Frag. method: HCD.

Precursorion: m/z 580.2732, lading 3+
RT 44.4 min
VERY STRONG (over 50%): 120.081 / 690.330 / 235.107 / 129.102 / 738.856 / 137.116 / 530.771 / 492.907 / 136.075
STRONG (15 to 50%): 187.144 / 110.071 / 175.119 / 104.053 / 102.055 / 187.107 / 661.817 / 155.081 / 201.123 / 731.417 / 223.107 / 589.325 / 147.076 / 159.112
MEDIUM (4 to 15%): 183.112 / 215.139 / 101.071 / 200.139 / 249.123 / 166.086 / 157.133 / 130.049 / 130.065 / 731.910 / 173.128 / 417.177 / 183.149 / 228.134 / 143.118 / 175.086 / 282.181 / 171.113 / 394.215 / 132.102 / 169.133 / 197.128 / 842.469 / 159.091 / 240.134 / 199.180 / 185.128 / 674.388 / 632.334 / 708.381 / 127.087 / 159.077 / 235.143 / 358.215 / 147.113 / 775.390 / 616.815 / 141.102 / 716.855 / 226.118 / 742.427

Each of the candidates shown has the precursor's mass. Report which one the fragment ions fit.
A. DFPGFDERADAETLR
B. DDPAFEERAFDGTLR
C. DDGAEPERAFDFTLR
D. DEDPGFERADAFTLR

A, i.e. DFPGFDERADAETLR. Ion types: b and y; matched: 8 for A, 2 for B, 1 for C and 1 for D.

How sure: 0.99
Fragment assignments: 102.055 = immonium E; 120.081 = immonium F; 175.119 = y1; 235.107 = a2; 417.177 = b4; 492.907 = y13³⁺; 530.771 = y9²⁺; 589.325 = y5; 661.817 = y11²⁺; 690.330 = y12²⁺; 738.856 = y13²⁺; 775.390 = y7